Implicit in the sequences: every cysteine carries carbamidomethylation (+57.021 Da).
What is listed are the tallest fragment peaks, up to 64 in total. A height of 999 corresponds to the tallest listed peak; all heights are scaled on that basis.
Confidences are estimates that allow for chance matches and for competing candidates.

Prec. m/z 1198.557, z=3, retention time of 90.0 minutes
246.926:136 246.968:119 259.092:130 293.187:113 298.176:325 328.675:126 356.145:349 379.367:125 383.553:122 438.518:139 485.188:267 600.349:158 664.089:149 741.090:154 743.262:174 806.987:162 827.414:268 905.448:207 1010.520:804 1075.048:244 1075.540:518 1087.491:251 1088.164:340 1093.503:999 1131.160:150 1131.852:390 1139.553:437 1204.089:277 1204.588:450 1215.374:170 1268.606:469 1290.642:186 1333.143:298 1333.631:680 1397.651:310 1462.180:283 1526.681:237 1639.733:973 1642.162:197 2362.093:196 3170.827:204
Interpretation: TTIPEEEEEEEEEPIGVAVEEERFHQQGAPR (90%)
Modified residues: none; Calculated mass: 3592.6441 Da; Explained intensity: 61%; From protein: Lamin-B1 (Lmnb1, P14733); Protein's organism: Mus musculus; Order not shown by the fragments: T1-I3, P4-E5, P14-I15, G16-V17, A18-H25, Q26-R31
Annotated peaks:
328.675 → y(6) 2+
827.414 → y(14) 2+
905.448 → y(16) 2+
1010.520 → y(18) 2+
1075.048 → y(19) 2+
1139.553 → y(20) 2+
1204.089 → y(21) 2+
1268.606 → y(22) 2+
1333.143 → y(23) 2+
1397.651 → y(24) 2+
1462.180 → y(25) 2+
1526.681 → y(26) 2+
1639.733 → y(28) 2+
1093.503 → y(28) 3+
298.176 → b(3)-H2O
259.092 → int. EE
356.145 → int. PEE
485.188 → int. PEEE
1204.588 → y(21) 2+ isotope

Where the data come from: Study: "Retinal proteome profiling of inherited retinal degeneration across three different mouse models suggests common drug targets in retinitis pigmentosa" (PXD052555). The material is from Mus musculus. Experimental condition: material: retina; genotype: wild type; health: healthy; time: postnatal day 38; setting: dark rearing to postnatal day 28, then cyclic light rearing for 9 days; sex: male. Proteolysis: trypsin. Precursors were fragmented using HCD; instrument: Q Exactive.